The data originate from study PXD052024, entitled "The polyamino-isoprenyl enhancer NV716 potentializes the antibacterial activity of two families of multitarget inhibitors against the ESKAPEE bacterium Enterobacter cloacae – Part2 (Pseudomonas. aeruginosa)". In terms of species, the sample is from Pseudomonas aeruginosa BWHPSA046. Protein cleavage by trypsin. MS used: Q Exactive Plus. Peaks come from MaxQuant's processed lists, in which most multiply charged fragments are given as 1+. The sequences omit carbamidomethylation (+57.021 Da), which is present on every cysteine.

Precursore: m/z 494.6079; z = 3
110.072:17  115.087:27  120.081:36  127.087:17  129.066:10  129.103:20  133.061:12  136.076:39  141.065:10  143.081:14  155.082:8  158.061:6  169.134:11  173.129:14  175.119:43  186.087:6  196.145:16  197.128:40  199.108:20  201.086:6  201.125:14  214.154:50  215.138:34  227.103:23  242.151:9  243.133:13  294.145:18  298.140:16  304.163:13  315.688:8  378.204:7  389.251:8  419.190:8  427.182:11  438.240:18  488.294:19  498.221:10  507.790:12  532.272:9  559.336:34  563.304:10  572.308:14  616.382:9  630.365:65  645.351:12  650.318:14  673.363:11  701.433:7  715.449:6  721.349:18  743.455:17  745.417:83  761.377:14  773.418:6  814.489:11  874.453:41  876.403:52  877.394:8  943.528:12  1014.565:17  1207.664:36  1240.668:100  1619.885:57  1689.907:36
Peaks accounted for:
- y1, 175.119
- a2, 214.154
- b2, 242.151
- int. PEA, 298.140
- y6^2+, 315.688
- int. PEAE, 427.182
- y4, 488.294
- int. PEAEA, 498.221
- y10^2+, 507.790
- y5, 559.336
- y11-H2O^2+, 563.304
- y11^2+, 572.308
- y6, 630.365
- b13-H2O^2+, 645.351
- b6-H2O, 650.318
- b7-H2O, 721.349
- y7, 743.455
- y8, 814.489
- y9, 943.528
- y10, 1014.565
- y12, 1240.668
Sequence: QLPEAEALAAANKR
Reliability: 99%
Formula: C63H108N20O21; Theoretical neutral mass: 1480.7998 Da; Backbone bonds with an ion: 10 of 13; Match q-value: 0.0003; Measured neutral mass: 1480.802 Da